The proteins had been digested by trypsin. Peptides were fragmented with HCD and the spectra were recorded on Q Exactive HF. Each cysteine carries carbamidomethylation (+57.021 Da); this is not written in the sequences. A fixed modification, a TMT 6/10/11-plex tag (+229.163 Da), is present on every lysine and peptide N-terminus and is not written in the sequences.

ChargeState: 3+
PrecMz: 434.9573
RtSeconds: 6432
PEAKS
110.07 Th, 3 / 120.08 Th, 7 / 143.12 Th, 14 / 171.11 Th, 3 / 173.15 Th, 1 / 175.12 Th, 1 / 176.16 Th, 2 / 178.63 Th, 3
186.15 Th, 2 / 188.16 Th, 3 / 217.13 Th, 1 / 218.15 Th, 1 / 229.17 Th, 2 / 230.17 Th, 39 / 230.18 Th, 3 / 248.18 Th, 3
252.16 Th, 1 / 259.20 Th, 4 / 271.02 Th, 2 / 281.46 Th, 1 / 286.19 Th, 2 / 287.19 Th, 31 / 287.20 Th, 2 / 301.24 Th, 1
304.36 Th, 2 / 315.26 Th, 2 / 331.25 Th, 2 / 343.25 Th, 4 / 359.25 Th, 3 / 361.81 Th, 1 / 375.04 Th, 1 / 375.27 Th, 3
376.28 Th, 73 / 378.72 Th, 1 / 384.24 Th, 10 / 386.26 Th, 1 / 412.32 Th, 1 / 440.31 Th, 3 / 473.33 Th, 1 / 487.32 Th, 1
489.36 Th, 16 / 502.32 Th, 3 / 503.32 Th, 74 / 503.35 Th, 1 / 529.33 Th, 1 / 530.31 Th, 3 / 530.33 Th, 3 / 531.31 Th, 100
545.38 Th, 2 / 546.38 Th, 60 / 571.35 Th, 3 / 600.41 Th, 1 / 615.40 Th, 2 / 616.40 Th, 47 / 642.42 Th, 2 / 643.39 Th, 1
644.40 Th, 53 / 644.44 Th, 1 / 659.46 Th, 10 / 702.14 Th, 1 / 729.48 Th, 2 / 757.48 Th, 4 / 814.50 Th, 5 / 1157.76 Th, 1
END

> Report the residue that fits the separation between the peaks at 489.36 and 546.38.
Peak-to-peak difference 57.02; matches glycine (G), residue mass 57.02.

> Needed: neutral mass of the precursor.
It comes to 1301.850 Da, via (m/z − 1.00728) × 3.

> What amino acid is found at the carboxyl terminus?
K, lysine.

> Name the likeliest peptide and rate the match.
GPFLLGIK - almost certain

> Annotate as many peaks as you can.
  120.08 imm F
  143.12 internal LG-CO
  171.11 internal LG
  230.17 intact tag
  259.20 a1
  287.19 b1
  359.25 y1-NH3
  376.28 y1
  384.24 b2
  489.36 y2
  503.32 a3
  531.31 b3
  546.38 y3
  616.40 a4
  644.40 b4
  659.46 y4
  729.48 a5
  757.48 b5
  814.50 b6

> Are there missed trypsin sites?
No, none.